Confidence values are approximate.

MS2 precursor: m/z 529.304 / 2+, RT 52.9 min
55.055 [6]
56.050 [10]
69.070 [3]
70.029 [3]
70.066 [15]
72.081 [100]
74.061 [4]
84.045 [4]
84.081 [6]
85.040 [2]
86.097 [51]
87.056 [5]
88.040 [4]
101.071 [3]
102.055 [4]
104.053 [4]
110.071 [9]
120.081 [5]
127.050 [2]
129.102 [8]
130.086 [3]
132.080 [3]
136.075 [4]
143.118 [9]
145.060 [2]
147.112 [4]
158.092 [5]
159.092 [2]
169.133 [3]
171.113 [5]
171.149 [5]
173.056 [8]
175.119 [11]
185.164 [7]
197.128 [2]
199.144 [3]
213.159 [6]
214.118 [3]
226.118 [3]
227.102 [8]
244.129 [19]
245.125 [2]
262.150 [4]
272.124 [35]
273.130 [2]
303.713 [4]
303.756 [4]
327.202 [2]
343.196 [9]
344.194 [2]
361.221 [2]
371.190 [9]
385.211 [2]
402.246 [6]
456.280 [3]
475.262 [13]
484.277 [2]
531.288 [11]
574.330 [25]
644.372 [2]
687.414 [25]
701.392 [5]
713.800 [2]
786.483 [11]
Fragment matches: 72.081 = imm. V | 86.097 = imm. L/I | 272.124 = b(3)+ | 687.414 = y(6)+ | 574.330 = y(5)+ | 244.129 = a(3)+ | 475.262 = y(4)+ | 175.119 = y(1)+ | 786.483 = y(7)+ | 371.190 = b(4)+ | 343.196 = a(4)+ | 173.056 = b(2)+ | 185.164 = int(VL-CO) | 213.159 = int(VL) | 87.056 = imm. N | 171.149 = int(VV-CO) | 158.092 = y(1)-NH3+ | 262.150 = y(2)+ | 88.040 = a(1)+ | 199.144 = int(VV) | 214.118 = int(VN) | 456.280 = a(5)+ | 344.194 = y(3)-NH3+ | 145.060 = a(2)+ | 361.221 = y(3)+ | 327.202 = int(LVN) | 245.125 = y(2)-NH3+ | 484.277 = b(5)+
Ranking:
#1 DGVVLVNVSR - 99%
Mods: none; Formula: C45H80N14O15; Theoretical neutral mass: 1056.5928 Da; Matched intensity: 68%; Bonds covered: 8 of 9; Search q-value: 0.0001; Protein match: D-lactate dehydrogenase (FTRO_0060350, A0A3F3HFV6); Protein positions: 226-235; Taxon: Fructobacillus tropaeoli; Measured neutral mass: 1056.593 Da; Order taken from the database: D1-G2

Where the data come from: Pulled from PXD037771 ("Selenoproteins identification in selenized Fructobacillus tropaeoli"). The sample under study is from Fructobacillus tropaeoli. Sample conditions: strain: CRL 2034; material: cell-free extract; medium: MRSf; time: 24 h growth; extract: size-exclusion chromatography selenium peak fraction, trypsin digest. Protease: trypsin. Setup: Q Exactive HF, HCD.